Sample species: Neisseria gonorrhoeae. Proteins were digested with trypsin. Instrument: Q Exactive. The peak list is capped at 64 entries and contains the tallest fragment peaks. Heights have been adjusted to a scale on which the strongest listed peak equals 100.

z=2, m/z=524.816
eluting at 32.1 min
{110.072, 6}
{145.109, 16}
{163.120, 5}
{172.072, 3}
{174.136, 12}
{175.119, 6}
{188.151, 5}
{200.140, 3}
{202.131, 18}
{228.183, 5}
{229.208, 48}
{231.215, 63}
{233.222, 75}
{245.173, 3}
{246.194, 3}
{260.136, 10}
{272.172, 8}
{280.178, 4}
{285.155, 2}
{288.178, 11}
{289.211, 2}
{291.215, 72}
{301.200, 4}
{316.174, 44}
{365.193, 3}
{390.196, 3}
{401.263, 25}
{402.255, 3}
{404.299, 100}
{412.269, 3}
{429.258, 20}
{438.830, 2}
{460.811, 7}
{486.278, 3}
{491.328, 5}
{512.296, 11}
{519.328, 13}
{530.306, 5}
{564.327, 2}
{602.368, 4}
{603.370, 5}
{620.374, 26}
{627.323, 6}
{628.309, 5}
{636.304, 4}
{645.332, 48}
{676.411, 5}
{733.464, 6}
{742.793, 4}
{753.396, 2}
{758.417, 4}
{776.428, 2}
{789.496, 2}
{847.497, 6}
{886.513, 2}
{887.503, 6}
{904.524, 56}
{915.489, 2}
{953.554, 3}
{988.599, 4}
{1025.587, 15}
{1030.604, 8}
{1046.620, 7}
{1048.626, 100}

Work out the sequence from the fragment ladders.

The precursor m/z of 524.816 at charge 2+ translates to a neutral mass of 1047.617 Da.

Start at 19.018 (water plus a proton) and follow the y series from the C-terminus:
y1 291.215: +272.197 = K(+144.10)
y2 404.299: +113.084 = L/I
y3 491.328: +87.029 = S
y5 676.411: +185.083 = maybe A + N, or G + Q; order not shown
y6 789.496: +113.085 = L/I
Spacing between the final y ion and MH+: 259.13 = D with the terminal +144.10

From a start of one proton (1.007), the b ions read from the N-terminal end:
b1 260.136: +259.129 = D with the terminal +144.10
b? 645.332: +385.196 = residues left unassigned
b? 758.417: +113.085 = L/I
What is left from the last b ion to MH+ less water: 272.20 = K(+144.10)

Together the steps give (+144.10)-DL[185.083 Da]SLK(+144.10), with each open stretch written as its mass. Leu and Ile weigh the same, so both are written L.

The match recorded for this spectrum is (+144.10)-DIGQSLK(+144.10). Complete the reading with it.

185.083 = GQ (calculated 185.080)
Total: 1047.617 Da calculated, 1047.617 Da from the precursor.

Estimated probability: 0.99
Ions assigned:
145.11 → intact tag
260.14 → b1
291.22 → y1
404.30 → y2
491.33 → y3
602.37 → y4-NH3
627.32 → b5-H2O
628.31 → b5-NH3
645.33 → b5
676.41 → y5
758.42 → b6
789.50 → y6
1048.63 → prec